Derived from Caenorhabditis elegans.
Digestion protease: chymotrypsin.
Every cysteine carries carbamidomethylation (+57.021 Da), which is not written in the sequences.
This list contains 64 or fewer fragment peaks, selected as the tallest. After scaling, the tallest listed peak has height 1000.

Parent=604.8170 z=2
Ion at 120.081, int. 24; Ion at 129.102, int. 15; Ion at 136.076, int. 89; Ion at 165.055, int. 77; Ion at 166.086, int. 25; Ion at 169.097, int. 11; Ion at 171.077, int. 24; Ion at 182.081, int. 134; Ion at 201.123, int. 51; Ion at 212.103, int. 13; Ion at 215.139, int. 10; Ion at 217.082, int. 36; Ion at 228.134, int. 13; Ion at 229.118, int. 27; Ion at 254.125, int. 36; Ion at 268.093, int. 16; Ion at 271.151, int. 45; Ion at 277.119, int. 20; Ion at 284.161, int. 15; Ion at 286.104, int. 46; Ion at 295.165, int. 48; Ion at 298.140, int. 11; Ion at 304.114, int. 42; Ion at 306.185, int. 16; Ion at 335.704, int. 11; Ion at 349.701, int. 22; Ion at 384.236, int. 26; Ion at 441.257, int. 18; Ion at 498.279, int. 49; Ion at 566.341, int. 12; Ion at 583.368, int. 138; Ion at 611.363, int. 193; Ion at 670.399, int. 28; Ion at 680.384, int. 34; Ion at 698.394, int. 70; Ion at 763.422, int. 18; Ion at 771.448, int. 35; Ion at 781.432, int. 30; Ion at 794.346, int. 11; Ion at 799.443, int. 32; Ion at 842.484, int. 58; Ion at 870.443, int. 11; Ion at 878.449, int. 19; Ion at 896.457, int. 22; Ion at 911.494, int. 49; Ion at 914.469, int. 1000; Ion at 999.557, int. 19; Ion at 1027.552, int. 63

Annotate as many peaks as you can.
136.076 Imm-Y, 182.081 y1, 201.123 LS internal, 217.082 TD internal, 228.134 IGG internal, 229.118 DL internal, 254.125 b2-NH3, 271.151 b2, 286.104 STD-H2O internal, 295.165 y2, 304.114 STD internal, 306.185 b6++, 349.701 b7++, 384.236 b3, 441.257 b4, 498.279 b5, 583.368 a6, 611.363 b6, 670.399 a7, 680.384 b7-H2O, 698.394 b7, 771.448 a8, 781.432 b8-H2O, 799.443 b8, 896.457 b9-H2O, 914.469 b9, 999.557 a10, 1027.552 b10

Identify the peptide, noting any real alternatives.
{"NRIGGLSTDLY": "very high"}

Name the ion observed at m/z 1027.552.
The peak at m/z 1027.552 belongs to b10, i.e. the first 10 residues (NRIGGLSTDL), charge 1+.

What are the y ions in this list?
y1 and y2.

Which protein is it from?
Mitochondrial prohibitin complex protein 2 (phb-2, P50093), residues 53 to 63.